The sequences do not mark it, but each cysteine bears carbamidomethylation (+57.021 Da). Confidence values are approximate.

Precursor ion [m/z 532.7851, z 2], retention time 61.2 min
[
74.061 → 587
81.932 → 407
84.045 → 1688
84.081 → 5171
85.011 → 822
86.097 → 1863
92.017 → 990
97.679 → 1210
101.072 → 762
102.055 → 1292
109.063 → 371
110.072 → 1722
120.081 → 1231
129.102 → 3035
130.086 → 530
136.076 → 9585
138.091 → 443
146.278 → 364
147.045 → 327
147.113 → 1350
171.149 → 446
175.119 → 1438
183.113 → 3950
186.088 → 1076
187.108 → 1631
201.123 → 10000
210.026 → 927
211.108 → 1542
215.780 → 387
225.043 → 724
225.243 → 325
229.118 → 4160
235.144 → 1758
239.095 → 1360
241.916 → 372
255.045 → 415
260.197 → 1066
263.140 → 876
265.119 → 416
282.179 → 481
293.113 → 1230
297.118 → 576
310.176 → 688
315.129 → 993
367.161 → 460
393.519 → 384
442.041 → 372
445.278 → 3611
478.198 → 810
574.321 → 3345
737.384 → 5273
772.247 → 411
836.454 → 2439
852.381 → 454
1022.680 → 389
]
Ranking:
1) EVVYEGQLK, probability 99%
Calculated monoisotopic mass: 1063.5550 Da
Precursor mass error: +0.6 ppm
Explained intensity: 73%
Cleavages seen: 6 of 8
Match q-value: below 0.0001
From protein: Translation initiation factor IF-2, chloroplastic (LtaPh_2211900, A0A640KHR1)
Position in protein: 740-748
Taxon: Leishmania tarentolae
Observed mass: 1063.556 Da
Order not fixed by the main ion series: E1-V2, G6-Q7
Fragment annotation:
[
74.061 → 587 = ?
81.932 → 407 = ?
84.045 → 1688 = immonium E-H2O
84.081 → 5171 = immonium K-NH3
85.011 → 822 = ?
86.097 → 1863 = immonium L/I
92.017 → 990 = ?
97.679 → 1210 = ?
101.072 → 762 = immonium Q
102.055 → 1292 = a1
109.063 → 371 = ?
110.072 → 1722 = ?
120.081 → 1231 = ?
129.102 → 3035 = y1-H2O
130.086 → 530 = y1-NH3
136.076 → 9585 = immonium Y
138.091 → 443 = ?
146.278 → 364 = ?
147.045 → 327 = ?
147.113 → 1350 = y1
171.149 → 446 = ?
175.119 → 1438 = ?
183.113 → 3950 = ?
186.088 → 1076 = int. GQ
187.108 → 1631 = ?
201.123 → 10000 = a2
210.026 → 927 = ?
211.108 → 1542 = b2-H2O
215.780 → 387 = ?
225.043 → 724 = ?
225.243 → 325 = ?
229.118 → 4160 = b2
235.144 → 1758 = int. VY-CO
239.095 → 1360 = ?
241.916 → 372 = ?
255.045 → 415 = ?
260.197 → 1066 = y2
263.140 → 876 = int. VY
265.119 → 416 = int. YE-CO
282.179 → 481 = ?
293.113 → 1230 = int. YE
297.118 → 576 = int. EGQ-H2O
310.176 → 688 = b3-H2O
315.129 → 993 = int. EGQ
367.161 → 460 = ?
393.519 → 384 = ?
442.041 → 372 = ?
445.278 → 3611 = y4
478.198 → 810 = ?
574.321 → 3345 = y5
737.384 → 5273 = y6
772.247 → 411 = ?
836.454 → 2439 = y7
852.381 → 454 = ?
1022.680 → 389 = ?
]

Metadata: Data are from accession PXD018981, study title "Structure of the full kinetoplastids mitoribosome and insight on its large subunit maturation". The study's record names Leishmania tarentolae and Trypanosoma cruzi cruzi. The protein sample was treated with trypsin for digestion. Spectra were recorded on Q Exactive using HCD fragmentation.